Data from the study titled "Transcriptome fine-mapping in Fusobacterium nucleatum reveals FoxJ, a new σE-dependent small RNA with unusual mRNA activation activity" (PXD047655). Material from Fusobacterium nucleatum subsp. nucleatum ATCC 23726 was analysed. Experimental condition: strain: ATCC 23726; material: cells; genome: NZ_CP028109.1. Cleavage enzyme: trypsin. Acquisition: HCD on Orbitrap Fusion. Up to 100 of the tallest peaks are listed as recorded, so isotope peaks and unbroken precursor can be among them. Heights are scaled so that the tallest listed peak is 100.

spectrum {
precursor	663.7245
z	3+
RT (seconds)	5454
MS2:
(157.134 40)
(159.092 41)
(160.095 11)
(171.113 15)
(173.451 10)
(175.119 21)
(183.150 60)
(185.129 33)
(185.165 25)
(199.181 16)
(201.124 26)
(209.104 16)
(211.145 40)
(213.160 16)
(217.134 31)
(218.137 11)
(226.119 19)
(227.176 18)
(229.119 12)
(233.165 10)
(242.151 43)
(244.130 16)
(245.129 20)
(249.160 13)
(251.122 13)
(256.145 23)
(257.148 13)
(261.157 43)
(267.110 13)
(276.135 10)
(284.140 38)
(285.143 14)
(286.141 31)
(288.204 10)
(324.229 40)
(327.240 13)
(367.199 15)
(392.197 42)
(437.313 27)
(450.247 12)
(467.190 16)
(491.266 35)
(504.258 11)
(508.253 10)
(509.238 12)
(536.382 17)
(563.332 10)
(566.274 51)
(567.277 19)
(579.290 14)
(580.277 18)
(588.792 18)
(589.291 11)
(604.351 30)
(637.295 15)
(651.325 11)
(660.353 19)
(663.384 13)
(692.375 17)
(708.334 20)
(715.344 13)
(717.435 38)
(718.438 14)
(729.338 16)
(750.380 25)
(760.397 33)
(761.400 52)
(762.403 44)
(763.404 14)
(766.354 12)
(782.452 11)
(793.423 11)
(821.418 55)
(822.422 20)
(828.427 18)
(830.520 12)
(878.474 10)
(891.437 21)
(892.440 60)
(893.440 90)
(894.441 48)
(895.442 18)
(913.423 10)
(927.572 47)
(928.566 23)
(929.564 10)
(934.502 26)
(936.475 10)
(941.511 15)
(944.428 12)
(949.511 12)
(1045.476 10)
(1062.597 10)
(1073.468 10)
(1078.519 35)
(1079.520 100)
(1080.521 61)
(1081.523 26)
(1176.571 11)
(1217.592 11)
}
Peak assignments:
157.134 a2+
185.129 b2+
242.151 b3+
244.130 y2-NH3+
261.157 y2+
324.229 internal PII
392.197 y3+
437.313 internal PIII
467.190 internal AHEE
491.266 y4+
509.238 internal HEEL
536.382 internal PIIIV
563.332 b6+
604.351 y5+
692.375 b7+
717.435 y6+
718.438 y6+ 13C
782.452 y13++
793.423 a8+
821.418 b8+
822.422 b8+ 13C
830.520 y7+
927.572 y8+
934.502 b9+
1062.597 b10+
Rank 1: IAGIAHEELKPIIIVMNK
Assignment confidence: high
Elemental formula: C91H157N23O24S | Precursor error: +1.2 ppm | Intensity explained: 28% | Bond coverage: 14 of 17 | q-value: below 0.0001 | Protein's organism: Fusobacterium nucleatum